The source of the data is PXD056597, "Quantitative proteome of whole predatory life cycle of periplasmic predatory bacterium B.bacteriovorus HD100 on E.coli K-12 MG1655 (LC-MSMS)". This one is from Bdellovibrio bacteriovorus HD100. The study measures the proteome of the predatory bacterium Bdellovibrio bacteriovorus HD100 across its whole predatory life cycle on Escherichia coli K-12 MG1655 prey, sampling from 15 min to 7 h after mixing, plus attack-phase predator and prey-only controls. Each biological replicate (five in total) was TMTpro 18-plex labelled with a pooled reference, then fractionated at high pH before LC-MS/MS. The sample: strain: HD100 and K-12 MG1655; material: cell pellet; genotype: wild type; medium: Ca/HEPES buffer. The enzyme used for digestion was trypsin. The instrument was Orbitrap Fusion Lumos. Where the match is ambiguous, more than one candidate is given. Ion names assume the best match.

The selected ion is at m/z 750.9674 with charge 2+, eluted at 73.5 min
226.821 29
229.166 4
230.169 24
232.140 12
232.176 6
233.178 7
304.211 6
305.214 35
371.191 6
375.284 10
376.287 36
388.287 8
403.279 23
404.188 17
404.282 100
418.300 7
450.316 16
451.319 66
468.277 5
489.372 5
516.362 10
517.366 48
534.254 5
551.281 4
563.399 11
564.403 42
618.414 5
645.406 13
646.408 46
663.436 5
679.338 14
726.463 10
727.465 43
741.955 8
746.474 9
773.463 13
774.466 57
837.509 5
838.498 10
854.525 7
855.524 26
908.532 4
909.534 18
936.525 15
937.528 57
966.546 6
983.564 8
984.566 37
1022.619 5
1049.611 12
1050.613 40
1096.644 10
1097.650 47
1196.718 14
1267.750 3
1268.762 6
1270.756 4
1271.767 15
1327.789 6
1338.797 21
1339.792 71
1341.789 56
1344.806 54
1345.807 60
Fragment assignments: {"b(1)": 404.282, "y(1)": 451.319, "b(5)": 937.528, "b(4)": 774.466, "b(2)": 517.366, "y(6)": 1097.650, "b(3)": 646.408, "y(3)": 727.465, "y(2)": 564.403, "b(6)": 1050.613, "y(5)": 984.566, "a(1)": 376.287, "tag ion": 305.214, "y(4)": 855.524, "a(5)": 909.534, "y(4)-NH3": 838.498, "a(4)": 746.474, "precursor-H2O^2+": 741.955, "internal IEQ": 371.191, "a(6)": 1022.619, "a(2)": 489.372, "a(3)": 618.414, "y(4)-H2O": 837.509, "internal IEQY": 534.254}
Likeliest peptide: (+304.21)-VIEQYLK(+304.21)
Match probability: 99%
Alternative assignments: n/a
Modifications: a TMTpro tag on the N-terminus and a TMTpro tag on K7
Formula: C58[13C]14H119N11[15N]4O18
Calculated mass: 1499.9209 Da
Precursor error: -0.4 ppm
Share of listed intensity explained: 55%
Bonds covered: 6 of 6
Taxon: Bdellovibrio bacteriovorus
Precursor neutral mass: 1499.920 Da